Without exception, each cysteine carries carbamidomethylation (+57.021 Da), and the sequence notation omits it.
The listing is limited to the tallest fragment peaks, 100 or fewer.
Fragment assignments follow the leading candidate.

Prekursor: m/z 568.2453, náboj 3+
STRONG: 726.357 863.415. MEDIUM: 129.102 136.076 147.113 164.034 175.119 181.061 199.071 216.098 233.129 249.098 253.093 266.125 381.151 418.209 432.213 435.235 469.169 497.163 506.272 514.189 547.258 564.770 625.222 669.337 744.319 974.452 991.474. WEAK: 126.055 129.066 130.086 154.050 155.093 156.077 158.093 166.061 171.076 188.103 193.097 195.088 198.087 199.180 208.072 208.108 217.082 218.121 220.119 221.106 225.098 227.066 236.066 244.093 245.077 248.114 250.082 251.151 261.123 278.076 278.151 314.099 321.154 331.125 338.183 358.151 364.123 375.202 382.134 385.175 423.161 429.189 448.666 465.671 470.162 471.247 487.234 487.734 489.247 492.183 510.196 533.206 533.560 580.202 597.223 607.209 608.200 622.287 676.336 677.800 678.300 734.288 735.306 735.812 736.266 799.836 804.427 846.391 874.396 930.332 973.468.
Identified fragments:
  175.119 y1 +R
  338.183 y2 +Y
  435.235 y3 +P
  218.121 y3^2
  506.272 y4 +A
  669.337 y5 +Y
  726.357 y6 +G
  863.415 y7 +H
  432.213 y7^2
  991.474 y8 +Q
  564.770 y9^2 +H
  622.287 y10^2 +D
  744.319 y12^2 +DE
  216.098 b2 +SQ
  331.125 b3 +D
  158.093 y1-NH3
  321.154 y2-NH3
  418.209 y3-NH3
  489.247 y4-NH3
  846.391 y7-NH3
  974.452 y8-NH3
  677.800 y11-H2O^2
  735.306 y12-H2O^2
  735.812 y12-NH3^2
  799.836 y13-NH3^2
  198.087 b2-H2O
  199.071 b2-NH3
  314.099 b3-NH3
  188.103 a2
  195.088 internal HG
  217.082 internal DE-CO
  225.098 internal DH-CO
  227.066 internal DE-H2O
  233.129 internal PY-CO
  244.093 internal QD
  245.077 internal DE
  253.093 internal DH
  261.123 internal PY
  266.125 internal HQ
  358.151 internal HGY
  364.123 internal EDH-H2O
  381.151 internal DHQ
  382.134 internal EDH
  429.189 internal HGYA
  497.163 internal DEDH
  510.196 internal EDHQ
  136.076 Imm-Y
  678.300 y11-H2O^2 iso1
Top candidate: SQDEDHQHGYAPYR
Posterior probability: 99%
Also possible: none
Molecular formula: C72H99N23O26; Matched intensity: 65%; Bond coverage: 12 of 13; Organism: Treponema denticola

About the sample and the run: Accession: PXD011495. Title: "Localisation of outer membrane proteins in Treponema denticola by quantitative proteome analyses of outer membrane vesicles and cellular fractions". Species of origin: Treponema denticola ATCC 35405. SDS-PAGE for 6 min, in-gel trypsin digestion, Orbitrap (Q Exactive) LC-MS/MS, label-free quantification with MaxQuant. Sample conditions: strain: ATCC 35405. Proteolysis was carried out with trypsin. Mass spectrometer Q Exactive, fragmentation HCD.